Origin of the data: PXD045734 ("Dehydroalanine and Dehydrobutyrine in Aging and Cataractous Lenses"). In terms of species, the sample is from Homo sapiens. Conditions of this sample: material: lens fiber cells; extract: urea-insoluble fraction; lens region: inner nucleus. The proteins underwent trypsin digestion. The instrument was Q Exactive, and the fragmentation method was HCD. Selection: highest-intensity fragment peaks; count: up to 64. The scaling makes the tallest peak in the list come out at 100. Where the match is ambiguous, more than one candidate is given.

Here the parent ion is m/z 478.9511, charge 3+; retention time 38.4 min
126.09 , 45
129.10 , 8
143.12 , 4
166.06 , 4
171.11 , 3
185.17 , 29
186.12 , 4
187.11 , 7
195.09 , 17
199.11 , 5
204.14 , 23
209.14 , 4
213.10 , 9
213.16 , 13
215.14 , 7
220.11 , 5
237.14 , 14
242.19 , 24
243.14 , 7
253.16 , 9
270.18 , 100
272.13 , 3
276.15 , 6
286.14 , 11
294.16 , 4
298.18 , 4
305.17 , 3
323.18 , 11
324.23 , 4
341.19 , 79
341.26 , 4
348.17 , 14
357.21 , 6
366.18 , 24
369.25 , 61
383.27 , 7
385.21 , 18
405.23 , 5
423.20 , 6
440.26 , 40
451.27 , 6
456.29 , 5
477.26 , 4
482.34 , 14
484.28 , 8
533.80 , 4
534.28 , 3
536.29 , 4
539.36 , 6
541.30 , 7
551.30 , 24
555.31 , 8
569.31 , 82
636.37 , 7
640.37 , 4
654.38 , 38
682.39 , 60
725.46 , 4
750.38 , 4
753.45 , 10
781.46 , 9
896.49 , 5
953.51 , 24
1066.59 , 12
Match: [Acetyl]-VKVLGDVIEVHGK
How sure: leaning
Alternatives: VK[Acetyl]VLGDVIEVHGK (doubtful)
These differ only in where the modification sits.
Measured neutral mass: 1433.831 Da
Fragment matches under the best match:
b2	270.18
y5	569.31
y3	341.19
b3	369.25
y6	682.39
y4	440.26
b6	654.38
int. VL-CO	185.17
a2	242.19
y5-H2O	551.30
int. EVH	366.18
y9	953.51
y2	204.14
int. VLGD	385.21
int. HG	195.09
int. VH	237.14
int. EVH-H2O	348.17
b4	482.34
int. VL	213.16
y10	1066.59
int. LGD	286.14
y3-H2O	323.18
b7	753.45
b2-NH3	253.16
y7	781.46
y1-H2O	129.10
b6-H2O	636.37
int. IE-CO	215.14
y2-NH3	187.11
int. IE	243.14
int. EVHG	423.20
y5-H2O++	276.15
b5	539.36
y8	896.49
int. LG-CO	143.12
y9++	477.26
y10++	533.80
int. VH-CO	209.14
y2-H2O	186.12
a7	725.46
a3	341.26
int. VHG	294.16
int. GDV	272.13
int. LG	171.11